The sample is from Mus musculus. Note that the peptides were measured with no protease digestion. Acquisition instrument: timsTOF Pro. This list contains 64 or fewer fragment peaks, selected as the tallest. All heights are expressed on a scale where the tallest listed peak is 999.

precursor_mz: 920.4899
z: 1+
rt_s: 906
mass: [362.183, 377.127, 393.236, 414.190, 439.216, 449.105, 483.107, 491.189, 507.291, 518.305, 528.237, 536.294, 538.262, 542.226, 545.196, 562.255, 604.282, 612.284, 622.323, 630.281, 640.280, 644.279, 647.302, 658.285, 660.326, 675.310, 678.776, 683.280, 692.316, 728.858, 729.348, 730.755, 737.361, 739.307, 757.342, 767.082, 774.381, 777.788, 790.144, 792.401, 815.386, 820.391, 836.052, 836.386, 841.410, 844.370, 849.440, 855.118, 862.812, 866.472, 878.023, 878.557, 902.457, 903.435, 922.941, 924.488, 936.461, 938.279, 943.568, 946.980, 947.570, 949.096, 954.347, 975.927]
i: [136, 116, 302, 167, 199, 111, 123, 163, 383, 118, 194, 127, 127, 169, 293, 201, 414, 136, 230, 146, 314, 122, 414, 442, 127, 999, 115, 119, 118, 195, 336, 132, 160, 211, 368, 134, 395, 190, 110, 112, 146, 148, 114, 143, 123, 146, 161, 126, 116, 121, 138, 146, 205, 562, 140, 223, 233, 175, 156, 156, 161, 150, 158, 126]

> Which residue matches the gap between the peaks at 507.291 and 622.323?
Peak-to-peak difference 115.032; matches aspartate (D), residue mass 115.027.

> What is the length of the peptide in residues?
The peptide has 8 residues.

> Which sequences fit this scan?
ALNDNFVK
How sure: probable
Also possible: none in contention

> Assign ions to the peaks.
675.310 b6
658.285 b6-NH3
774.381 b7
507.291 y4
757.342 b7-NH3
622.323 y5
902.457 precursor-H2O
528.237 b5
491.189 int(NDNF)
849.440 y7

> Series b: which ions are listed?
b5, b6 and b7.

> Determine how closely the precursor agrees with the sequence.
The calculated value is m/z 920.4836, and the resulting error is +6.8 ppm.

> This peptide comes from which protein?
Glyceraldehyde-3-phosphate dehydrogenase, testis-specific (Gapdhs, Q64467), residues 406 to 413; number of other genes with the same peptide: 4.

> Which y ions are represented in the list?
y4, y5 and y7.